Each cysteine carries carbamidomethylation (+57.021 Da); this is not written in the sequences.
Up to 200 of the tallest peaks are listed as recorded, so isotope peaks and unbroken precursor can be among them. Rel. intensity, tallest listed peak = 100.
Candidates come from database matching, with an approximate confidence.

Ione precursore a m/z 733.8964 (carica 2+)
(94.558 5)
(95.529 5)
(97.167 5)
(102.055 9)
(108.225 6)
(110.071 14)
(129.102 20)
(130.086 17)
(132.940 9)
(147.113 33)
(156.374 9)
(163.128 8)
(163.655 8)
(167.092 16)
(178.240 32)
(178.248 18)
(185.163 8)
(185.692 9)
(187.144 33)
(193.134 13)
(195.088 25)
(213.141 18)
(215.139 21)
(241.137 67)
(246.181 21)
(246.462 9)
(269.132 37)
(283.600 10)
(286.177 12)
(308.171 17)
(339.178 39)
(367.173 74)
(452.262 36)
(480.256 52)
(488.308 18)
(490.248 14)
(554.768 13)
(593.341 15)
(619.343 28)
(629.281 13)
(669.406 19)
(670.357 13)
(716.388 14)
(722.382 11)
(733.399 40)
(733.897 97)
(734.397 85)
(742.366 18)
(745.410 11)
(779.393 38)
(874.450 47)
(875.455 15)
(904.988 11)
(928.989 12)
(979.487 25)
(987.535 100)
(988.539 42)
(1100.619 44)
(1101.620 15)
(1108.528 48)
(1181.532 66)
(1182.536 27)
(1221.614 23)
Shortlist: {"ATGHIIEQEELVK": "99%"}
Modifications: none; Molecular formula: C64H107N17O22; Explained intensity: 63%; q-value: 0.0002; Measured neutral mass: 1465.778 Da
Peak assignments:
* 102.06 = imm. E
* 110.07 = imm. H
* 129.10 = y1-H2O+
* 130.09 = y1-NH3+
* 147.11 = y1+
* 167.09 = internal GH-CO
* 195.09 = internal GH
* 246.18 = y2+
* 308.17 = internal GHI
* 339.18 = a4+
* 367.17 = b4+
* 452.26 = a5+
* 480.26 = b5+
* 488.31 = y4+
* 490.25 = b9++
* 554.77 = b10++
* 593.34 = b6+
* 619.34 = y10++
* 722.38 = b7+
* 733.90 = p++
* 734.40 = p++ iso1
* 745.41 = y6+
* 874.45 = y7+
* 875.46 = y7+ iso1
* 979.49 = b9+
* 987.54 = y8+
* 988.54 = y8+ iso1
* 1100.62 = y9+
* 1101.62 = y9+ iso1
* 1108.53 = b10+
* 1221.61 = b11+

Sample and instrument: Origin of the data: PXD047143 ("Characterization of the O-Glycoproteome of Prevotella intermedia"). The specimen is from Prevotella intermedia ATCC 25611 = DSM 20706. Recorded for this sample: strain: ATCC 25611. The digestion used trypsin. Acquisition details: instrument Orbitrap Fusion Lumos, fragmentation HCD.